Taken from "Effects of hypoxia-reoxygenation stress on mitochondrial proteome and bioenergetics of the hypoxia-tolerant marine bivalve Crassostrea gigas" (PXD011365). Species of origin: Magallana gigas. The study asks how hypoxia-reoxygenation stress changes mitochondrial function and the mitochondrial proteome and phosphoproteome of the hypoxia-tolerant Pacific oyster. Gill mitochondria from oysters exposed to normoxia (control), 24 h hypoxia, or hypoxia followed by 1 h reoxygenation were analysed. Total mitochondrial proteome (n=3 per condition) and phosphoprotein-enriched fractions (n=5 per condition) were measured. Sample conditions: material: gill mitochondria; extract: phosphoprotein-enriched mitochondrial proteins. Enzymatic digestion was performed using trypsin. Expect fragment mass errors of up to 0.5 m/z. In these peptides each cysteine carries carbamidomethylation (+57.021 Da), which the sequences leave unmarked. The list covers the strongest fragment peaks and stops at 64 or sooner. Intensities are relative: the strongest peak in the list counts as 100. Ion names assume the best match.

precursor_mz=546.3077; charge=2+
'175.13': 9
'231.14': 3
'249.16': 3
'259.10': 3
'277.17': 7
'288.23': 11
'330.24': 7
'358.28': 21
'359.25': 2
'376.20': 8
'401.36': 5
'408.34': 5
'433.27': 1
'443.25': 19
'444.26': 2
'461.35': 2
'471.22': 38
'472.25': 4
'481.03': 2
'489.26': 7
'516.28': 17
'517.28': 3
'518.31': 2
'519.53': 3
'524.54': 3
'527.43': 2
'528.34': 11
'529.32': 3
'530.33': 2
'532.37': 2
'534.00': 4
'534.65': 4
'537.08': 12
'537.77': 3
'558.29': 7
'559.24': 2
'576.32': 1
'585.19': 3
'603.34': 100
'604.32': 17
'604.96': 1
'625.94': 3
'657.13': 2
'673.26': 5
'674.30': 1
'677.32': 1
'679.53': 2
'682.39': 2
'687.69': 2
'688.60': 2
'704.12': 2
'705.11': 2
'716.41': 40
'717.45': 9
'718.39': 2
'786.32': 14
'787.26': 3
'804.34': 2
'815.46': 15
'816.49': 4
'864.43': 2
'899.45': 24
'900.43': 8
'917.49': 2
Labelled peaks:
- y1, 175.13
- y2, 288.23
- y3, 401.36
- y4, 516.28
- y5, 603.34
- y6, 716.41
- y7, 815.46
- y7^2, 408.34
- b2, 277.17
- b3, 376.20
- b4, 489.26
- b5, 576.32
- b8, 917.49
- b2-18, 259.10
- b3-18, 358.28
- b4-18, 471.22
- b5-18, 558.29
- b6-18, 673.26
- b7-18, 786.32
- b8-18, 899.45
- a2, 249.16
- precursor-18^2, 537.08
- b3-18 iso1, 359.25
- b4-18 iso1, 472.25
- y4 iso1, 517.28
- b5-18 iso1, 559.24
- y5 iso1, 604.32
- b6-18 iso1, 674.30
- y6 iso1, 717.45
- b7-18 iso1, 787.26
- y7 iso1, 816.49
- b8-18 iso1, 900.43
Suggested sequence: EFVISDLIR
Posterior probability: 0.99
Elemental formula: C50H82N12O15
Monoisotopic mass: 1090.6023 Da
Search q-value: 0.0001
Observed mass: 1090.601 Da
Order not fixed by the main ion series: E1-F2